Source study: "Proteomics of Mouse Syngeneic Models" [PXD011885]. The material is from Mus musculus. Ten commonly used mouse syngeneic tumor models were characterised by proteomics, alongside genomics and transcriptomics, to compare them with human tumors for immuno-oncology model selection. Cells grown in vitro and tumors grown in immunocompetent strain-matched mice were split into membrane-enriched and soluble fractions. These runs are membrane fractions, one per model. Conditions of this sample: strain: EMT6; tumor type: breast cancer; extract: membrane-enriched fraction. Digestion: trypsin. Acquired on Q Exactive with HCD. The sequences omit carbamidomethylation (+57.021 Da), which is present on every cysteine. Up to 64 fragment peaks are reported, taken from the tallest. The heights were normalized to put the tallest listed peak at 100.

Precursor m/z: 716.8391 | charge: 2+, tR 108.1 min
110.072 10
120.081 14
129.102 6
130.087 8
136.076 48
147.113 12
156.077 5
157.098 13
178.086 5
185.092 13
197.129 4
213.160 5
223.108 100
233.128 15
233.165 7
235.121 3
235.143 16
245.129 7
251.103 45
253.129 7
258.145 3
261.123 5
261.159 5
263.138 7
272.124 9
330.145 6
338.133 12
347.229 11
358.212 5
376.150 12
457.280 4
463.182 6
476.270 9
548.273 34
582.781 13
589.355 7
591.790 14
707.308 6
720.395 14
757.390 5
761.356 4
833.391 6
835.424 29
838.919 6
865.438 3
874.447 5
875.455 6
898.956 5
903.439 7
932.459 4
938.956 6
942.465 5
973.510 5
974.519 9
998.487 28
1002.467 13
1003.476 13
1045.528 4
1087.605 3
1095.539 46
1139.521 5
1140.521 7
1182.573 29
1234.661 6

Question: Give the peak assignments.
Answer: 147.113 y(1) | 347.229 y(3) | 476.270 y(4) | 589.355 y(5) | 720.395 y(6) | 835.424 y(7) | 998.487 y(8) | 1095.539 y(9) | 548.273 y(9)^2+ | 1182.573 y(10) | 591.790 y(10)^2+ | 251.103 b(2) | 338.133 b(3) | 129.102 y(1)-18 | 130.087 y(1)-17 | 582.781 y(10)-18^2+ | 223.108 a(2) | 157.098 int. SP-28 | 185.092 int. SP | 233.128 int. PY-28 | 261.123 int. PY | 376.150 int. PYD | 463.182 int. SPYD | 136.076 imm. Y

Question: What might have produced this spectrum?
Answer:
1) SYSPYDMLESIK (prob. 0.99)

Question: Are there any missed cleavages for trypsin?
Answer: None.